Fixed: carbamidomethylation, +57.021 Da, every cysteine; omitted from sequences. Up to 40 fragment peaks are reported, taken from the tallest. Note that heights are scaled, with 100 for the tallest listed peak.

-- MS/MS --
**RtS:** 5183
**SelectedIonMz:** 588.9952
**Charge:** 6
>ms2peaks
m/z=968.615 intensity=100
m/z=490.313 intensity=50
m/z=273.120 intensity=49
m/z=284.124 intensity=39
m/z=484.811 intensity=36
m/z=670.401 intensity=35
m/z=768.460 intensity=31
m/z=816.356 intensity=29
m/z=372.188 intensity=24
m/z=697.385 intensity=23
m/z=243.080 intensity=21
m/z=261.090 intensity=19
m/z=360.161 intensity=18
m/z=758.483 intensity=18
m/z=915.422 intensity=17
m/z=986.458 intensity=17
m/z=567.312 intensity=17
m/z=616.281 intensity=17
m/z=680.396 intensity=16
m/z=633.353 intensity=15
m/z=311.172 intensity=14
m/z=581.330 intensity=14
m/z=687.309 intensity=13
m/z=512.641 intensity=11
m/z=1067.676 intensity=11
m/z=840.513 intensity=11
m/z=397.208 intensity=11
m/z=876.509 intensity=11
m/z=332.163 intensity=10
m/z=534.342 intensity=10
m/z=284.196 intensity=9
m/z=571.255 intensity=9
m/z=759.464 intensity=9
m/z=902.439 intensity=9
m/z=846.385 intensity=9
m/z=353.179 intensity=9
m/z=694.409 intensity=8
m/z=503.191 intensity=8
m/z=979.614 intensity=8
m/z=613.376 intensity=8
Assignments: y7 = 758.483; y9 = 968.615; y9(2+) = 484.811; y10 = 1067.676; y10(2+) = 534.342; y12(2+) = 613.376; y13(2+) = 670.401; y15(2+) = 768.460; y15(3+) = 512.641; b6 = 616.281; b7 = 687.309; b8 = 816.356; b9 = 915.422; b10 = 986.458; y15-H2O(2+) = 759.464; internal NSA = 273.120; internal APD = 284.124; internal LIG = 284.196; internal NPV = 311.172; internal VNSA = 372.188; internal EVAP = 397.208; internal PDALIG = 567.312; internal PIAAEV = 581.330
Peptide call: ALAECAAEVAPDALIGIITNPVNSAVPIAAEVLKK (prob. 90%)
Modifications: only the fixed ones | Molecular formula: C157H266N40O49S | Calculated mass: 3527.9273 Da | Precursor error: +0.1 ppm | Share of listed intensity explained: 68% | Bonds covered: 11 of 34 | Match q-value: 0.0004 | From protein: Malate dehydrogenase, mitochondrial (PSYICH_LOCUS1346, A0A9P0CJV0) | Stretches of unproven order: A1-A6, P11-N20, P21-V22, S24-A25, P27-I28, A29-K35

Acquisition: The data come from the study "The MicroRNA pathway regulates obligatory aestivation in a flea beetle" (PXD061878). Origin (species): Psylliodes chrysocephalus. Sample details: material: whole body, adult females (pool of 4). Peptides were generated by digestion with trypsin. Instrument and fragmentation method: Q Exactive, HCD.